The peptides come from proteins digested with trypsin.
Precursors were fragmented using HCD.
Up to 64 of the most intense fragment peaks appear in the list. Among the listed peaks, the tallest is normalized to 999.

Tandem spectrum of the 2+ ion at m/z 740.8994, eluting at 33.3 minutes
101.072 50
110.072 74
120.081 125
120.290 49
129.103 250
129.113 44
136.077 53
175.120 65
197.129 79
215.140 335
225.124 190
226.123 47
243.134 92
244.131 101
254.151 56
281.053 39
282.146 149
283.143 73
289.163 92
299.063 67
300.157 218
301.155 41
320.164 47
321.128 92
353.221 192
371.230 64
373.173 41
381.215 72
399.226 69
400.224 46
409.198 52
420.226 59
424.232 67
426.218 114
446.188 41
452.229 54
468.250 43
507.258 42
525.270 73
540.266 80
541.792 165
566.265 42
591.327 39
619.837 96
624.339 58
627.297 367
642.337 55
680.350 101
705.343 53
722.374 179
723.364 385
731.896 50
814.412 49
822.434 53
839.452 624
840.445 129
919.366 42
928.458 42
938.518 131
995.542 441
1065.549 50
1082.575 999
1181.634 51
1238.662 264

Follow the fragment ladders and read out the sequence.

In neutral form, the 2+ precursor at m/z 740.8994 has a mass of 1479.784 Da.

With water plus a proton (19.018) as the starting point, the y ladder from the C-terminus reads:
y1 175.120: +156.102 = R
y? 289.163: +114.043 = possibly N, or G + G
y? 426.218: +137.055 = H
y? 540.266: +114.048 = N
y? 627.297: +87.031 = S
y? 839.452: +212.155 = a gap that may be L/I + V (this step gives no order)
y? 938.518: +99.066 = V
y? 995.542: +57.024 = G
y? 1082.575: +87.033 = S
y? 1181.634: +99.059 = V
y? 1238.662: +57.028 = G
Mass difference, last y ion to MH+: 242.13 = a gap that may be E + L/I, or K + N (this step gives no order)

b ladder, read from the N-terminal end, beginning with a proton (1.007):
b2 243.134: +242.127 = a gap that may be E + L/I, or K + N (this step gives no order)
b3 300.157: +57.023 = G
b4 399.226: +99.069 = V

These steps get as far as [242.127]GVSGV[212.155]SNH[114.043]R, leaving the gaps open.

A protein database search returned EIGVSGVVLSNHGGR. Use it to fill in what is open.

Gap 242.127 -> EI (242.127)
Gap 212.155 -> VL (212.152)
Gap 114.043 -> GG (114.043)
Calculated mass 1479.779 Da; observed 1479.784 Da.

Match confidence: confident
Fragment ions: y1 (175.120), y3 (289.163), y4 (426.218), y5 (540.266), y6 (627.297), y8 (839.452), y8²⁺ (420.226), y9 (938.518), y10 (995.542), y11 (1082.575), y11²⁺ (541.792), y12 (1181.634), y12²⁺ (591.327), y13 (1238.662), y13²⁺ (619.837), b2 (243.134), b3 (300.157), b4 (399.226), y4-NH3 (409.198), y7-H2O (722.374), y7-NH3 (723.364), y8-NH3 (822.434), y11-NH3 (1065.549), b2-H2O (225.124), b3-H2O (282.146), b4-H2O (381.215), b5-H2O (468.250), b6-H2O (525.270), b7-H2O (624.339), a2 (215.140), a4 (371.230), p-H2O²⁺ (731.896), int GVS (244.131), int GVSG (301.155), int LSNH (452.229), Imm-H (110.072), Imm-R (129.113)